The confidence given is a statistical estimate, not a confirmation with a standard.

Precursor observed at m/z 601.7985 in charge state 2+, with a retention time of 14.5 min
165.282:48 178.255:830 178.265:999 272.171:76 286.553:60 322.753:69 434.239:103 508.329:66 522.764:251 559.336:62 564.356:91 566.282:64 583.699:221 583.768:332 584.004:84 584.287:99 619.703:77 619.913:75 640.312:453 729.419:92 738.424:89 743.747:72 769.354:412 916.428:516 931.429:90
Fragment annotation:
  272.171 y2 +PR
  640.312 y6
  769.354 y7 +E
  916.428 y8 +F
  522.764 y9^2 +K
  566.282 y10^2 +S
  434.239 b4
  931.429 b9
Assignment: ASKFESGSHPR
Estimated probability: 99%
Not ruled out: none
Calculated mass: 1201.5840 Da
From protein: Guanylate cyclase soluble subunit alpha-2 (GUCY1A2, P33402)
Location: 644-654
Neutral mass: 1201.582 Da

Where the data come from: The biological source of the sample is Homo sapiens. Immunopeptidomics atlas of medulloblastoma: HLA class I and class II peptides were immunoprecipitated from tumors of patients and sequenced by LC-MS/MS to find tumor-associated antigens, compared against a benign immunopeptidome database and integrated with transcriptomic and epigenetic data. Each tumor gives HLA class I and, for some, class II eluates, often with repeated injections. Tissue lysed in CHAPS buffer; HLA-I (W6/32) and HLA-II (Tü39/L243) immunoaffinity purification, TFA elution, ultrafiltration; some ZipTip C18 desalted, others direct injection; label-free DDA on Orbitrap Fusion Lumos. Experimental condition: material: brain tumor tissue; clinical group: medulloblastoma; extract: HLA class I immunoprecipitation (W6/32). There was no protease digestion in this experiment. Run on Orbitrap Fusion Lumos, fragmented with CID.